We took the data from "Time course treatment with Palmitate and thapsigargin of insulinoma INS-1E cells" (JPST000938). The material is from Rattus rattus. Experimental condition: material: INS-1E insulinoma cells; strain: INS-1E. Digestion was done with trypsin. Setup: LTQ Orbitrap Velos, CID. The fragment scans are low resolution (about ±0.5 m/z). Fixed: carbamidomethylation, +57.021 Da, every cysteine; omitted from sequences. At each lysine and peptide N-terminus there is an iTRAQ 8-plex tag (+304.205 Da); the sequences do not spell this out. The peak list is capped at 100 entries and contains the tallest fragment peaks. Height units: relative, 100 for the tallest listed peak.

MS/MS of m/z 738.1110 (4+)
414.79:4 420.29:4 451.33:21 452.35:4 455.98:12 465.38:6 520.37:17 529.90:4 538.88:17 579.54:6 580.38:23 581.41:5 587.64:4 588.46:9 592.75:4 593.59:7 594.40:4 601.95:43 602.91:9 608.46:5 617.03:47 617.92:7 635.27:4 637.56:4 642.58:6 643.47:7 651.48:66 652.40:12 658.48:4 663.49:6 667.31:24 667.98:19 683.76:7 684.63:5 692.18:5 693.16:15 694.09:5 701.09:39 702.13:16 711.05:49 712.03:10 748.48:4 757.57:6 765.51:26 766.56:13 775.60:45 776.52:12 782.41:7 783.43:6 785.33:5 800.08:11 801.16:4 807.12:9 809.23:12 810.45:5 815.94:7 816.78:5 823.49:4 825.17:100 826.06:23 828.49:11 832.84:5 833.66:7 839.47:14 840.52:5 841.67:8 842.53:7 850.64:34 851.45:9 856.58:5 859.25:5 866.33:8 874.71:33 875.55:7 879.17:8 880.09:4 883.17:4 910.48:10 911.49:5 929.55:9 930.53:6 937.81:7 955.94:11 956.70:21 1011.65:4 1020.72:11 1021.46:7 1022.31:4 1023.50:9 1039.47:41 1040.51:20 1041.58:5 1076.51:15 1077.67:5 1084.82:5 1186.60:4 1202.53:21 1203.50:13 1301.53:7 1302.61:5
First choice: WGDAGAEYVM(+15.99)ESTGVFTTM(+15.99)EK (80%); alternatively W(+15.99)GDAGAEYVMESTGVFTTM(+15.99)EK (5%)
Source protein: Glyceraldehyde-3-phosphate dehydrogenase (Gapdh, E9PTV9)
Protein positions: 61-81
Interpreted peaks (best match):
y1: 451.33
y2: 580.38
y4: 828.49
y5: 929.55
y6: 1076.51
y6^2: 538.88
y7^2: 588.46
y8^2: 617.03
y10^2: 711.05
y11^2: 775.60
b3: 663.49
b10^2: 701.09
b11^2: 765.51
b12^2: 809.23
b12-H2O^2: 800.08
b13-H2O^2: 850.64
a2: 520.37
y1 13C: 452.35
y2 13C: 581.41
y5 13C: 930.53
y6 13C: 1077.67